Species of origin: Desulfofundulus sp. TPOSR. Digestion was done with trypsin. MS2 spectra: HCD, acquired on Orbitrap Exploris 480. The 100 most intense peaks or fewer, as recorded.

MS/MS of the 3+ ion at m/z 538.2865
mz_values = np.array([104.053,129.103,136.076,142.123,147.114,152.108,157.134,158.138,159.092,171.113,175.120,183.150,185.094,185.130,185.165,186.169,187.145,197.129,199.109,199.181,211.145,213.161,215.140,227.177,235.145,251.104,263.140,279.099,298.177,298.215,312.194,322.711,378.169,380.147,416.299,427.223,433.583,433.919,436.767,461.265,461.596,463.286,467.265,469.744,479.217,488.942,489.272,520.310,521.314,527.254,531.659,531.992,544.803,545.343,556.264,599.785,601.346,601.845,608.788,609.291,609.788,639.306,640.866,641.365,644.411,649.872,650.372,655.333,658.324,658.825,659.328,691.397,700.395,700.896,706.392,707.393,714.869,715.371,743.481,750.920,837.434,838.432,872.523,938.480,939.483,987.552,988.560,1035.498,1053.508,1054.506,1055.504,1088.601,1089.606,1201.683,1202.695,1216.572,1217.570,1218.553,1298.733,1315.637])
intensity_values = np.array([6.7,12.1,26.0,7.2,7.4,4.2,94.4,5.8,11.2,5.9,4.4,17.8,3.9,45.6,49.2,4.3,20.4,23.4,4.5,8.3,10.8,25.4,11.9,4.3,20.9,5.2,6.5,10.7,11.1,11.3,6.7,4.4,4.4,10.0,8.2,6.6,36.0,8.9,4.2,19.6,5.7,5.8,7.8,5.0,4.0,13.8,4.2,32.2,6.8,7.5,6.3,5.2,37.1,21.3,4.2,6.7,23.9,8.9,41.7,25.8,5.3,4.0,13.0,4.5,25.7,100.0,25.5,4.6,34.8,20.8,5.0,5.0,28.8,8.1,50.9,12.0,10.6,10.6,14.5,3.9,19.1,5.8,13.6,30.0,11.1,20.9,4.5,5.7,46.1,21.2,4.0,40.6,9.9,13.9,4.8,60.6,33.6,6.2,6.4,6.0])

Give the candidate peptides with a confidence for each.
ALIVYDTMWGSTKK, 0.99

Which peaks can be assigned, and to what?
157.134 is a2, 1216.572 is y10, 706.392 is y6, 185.165 is IV-CO internal, 1053.508 is y9, 185.130 is b2, 608.788 is y10^2+, 658.324 is y11^2+, 1217.570 is y10 iso1, 520.310 is y5, 938.480 is y8, 136.076 is imm Y, 609.291 is y10^2+ iso1, 213.161 is IV internal, 1054.506 is y9 iso1, 235.145 is VY-CO internal, 658.825 is y11^2+ iso1, 837.434 is y7, 129.103 is y1-H2O, 707.393 is y6 iso1, 298.215 is b3, 159.092 is imm W, 939.483 is y8 iso1, 279.099 is YD internal, 715.371 is y12^2+ iso1, 714.869 is y12^2+, 380.147 is YDT internal, 199.181 is LI-CO internal, 527.254 is y9^2+, 147.114 is y1, 521.314 is y5 iso1, 104.053 is imm M, 599.785 is y10-H2O^2+, 263.140 is VY internal, 1315.637 is y11, 158.138 is a2 iso1, 463.286 is y4, 838.432 is y7 iso1, 1035.498 is y9-H2O, 609.788 is y10^2+ iso2, 251.104 is YD-CO internal, 469.744 is y8^2+, 659.328 is y11^2+ iso2, 378.169 is VYD internal, 186.169 is IV-CO internal iso1, 227.177 is LI internal, 479.217 is VYDT internal, 1055.504 is y9 iso2
Likely interfering peptide: LTTPLTDEVVEKLR, 3+, precursor 538.64. Ions: 175.120 is y1, 215.140 is b2, 416.299 is y3, 545.343 is y4, 644.411 is y5, 743.481 is y6, 872.523 is y7, 987.552 is y8, 1088.601 is y9, 1201.683 is y10, 1298.733 is y11